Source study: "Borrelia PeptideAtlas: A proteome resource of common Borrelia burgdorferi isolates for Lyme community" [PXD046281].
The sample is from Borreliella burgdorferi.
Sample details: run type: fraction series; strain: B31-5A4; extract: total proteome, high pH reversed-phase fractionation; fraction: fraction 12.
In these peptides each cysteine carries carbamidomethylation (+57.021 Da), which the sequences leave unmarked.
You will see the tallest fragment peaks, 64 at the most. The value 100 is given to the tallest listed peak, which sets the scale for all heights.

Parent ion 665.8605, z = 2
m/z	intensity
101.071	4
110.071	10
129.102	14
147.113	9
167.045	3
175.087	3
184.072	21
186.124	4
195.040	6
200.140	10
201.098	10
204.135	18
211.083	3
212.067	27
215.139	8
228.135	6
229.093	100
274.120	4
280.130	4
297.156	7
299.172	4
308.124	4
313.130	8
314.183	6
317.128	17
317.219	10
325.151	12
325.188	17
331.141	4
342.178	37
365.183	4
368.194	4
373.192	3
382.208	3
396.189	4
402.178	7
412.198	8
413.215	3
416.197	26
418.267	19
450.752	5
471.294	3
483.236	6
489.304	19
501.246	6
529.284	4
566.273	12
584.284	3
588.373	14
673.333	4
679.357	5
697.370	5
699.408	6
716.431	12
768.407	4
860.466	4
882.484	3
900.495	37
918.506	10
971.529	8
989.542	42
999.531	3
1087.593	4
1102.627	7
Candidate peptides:
  NNIAW[Oxidation]QVATLGK: 99%
Mods: oxidation on W5; Theoretical neutral mass: 1329.7041 Da; Error: +1.8 ppm; Share of listed intensity explained: 70%; Bonds covered: 10 of 11; Order not shown by the fragments: none
Matched peaks: 229.093 (b2), 989.542 (y9), 900.495 (y8-H2O), 342.178 (b3), 212.067 (b2-NH3), 489.304 (y5), 418.267 (y4), 204.135 (y2), 129.102 (y1-H2O), 588.373 (y6), 716.431 (y7), 325.151 (b3-NH3), 317.219 (y3), 918.506 (y8), 201.098 (a2), 200.140 (int(NI-CO)), 147.113 (y1), 215.139 (int(TL)), 971.529 (y9-H2O), 402.178 (int(AW[Oxidation]Q)), 1102.627 (y10), 228.135 (int(NI)), 699.408 (y7-NH3), 314.183 (a3), 501.246 (int(NIAW[Oxidation])), 450.752 (y8-H2O²⁺), 101.071 (imm(Q)), 274.120 (int(AW[Oxidation])), 396.189 (b4-NH3), 299.172 (int(NIA)), 331.141 (int(W[Oxidation]Q)), 186.124 (y2-H2O), 211.083 (b2-H2O), 413.215 (b4), 471.294 (y5-H2O)